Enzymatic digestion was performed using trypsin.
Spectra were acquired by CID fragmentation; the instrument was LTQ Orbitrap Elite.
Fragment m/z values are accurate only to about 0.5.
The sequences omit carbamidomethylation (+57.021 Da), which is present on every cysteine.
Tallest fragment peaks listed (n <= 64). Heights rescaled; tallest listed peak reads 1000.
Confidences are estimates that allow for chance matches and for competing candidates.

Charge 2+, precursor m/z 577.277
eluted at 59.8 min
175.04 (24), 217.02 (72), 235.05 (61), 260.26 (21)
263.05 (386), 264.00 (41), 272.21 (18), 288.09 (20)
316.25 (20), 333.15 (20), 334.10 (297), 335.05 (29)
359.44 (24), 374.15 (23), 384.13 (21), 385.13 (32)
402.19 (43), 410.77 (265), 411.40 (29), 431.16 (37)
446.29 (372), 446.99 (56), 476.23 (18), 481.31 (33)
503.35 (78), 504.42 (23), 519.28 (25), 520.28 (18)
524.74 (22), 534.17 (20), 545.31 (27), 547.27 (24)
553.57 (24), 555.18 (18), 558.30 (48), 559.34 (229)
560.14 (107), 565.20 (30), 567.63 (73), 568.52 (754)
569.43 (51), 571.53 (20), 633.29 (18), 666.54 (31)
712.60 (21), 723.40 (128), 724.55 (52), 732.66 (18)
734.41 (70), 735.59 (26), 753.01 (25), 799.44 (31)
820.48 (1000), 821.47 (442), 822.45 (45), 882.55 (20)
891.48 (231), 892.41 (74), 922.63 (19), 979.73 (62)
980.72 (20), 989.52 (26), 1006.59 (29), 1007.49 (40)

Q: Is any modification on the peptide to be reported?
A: No.

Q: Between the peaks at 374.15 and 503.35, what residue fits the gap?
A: It works out to 129.20, which fits glutamate (E) (residue mass 129.04).

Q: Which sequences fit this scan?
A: FDAPGYENLK (high, 99%)

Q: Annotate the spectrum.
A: 235.05 a2; 260.26 y2; 263.05 b2; 334.10 b3; 374.15 y3; 410.77 y7^2; 431.16 b4; 446.29 y8^2; 503.35 y4; 504.42 y4+i; 568.52 prec-H2O^2; 633.29 b6-H2O; 723.40 y6; 724.55 y6+i; 820.48 y7; 821.47 y7+i; 891.48 y8; 892.41 y8+i; 1006.59 y9; 1007.49 b9

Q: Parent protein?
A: Dihydrolipoamide acetyltransferase component of pyruvate dehydrogenase complex (HNR31_000919, A0A7W0BZI2), residues 76 to 85.

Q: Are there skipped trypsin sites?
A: No, none.

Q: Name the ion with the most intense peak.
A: Assignment for m/z 820.48: y7, i.e. the last 7 residues (PGYENLK), charge 1+.

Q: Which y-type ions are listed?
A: y2, y3, y4, y6, y7, y8 and y9.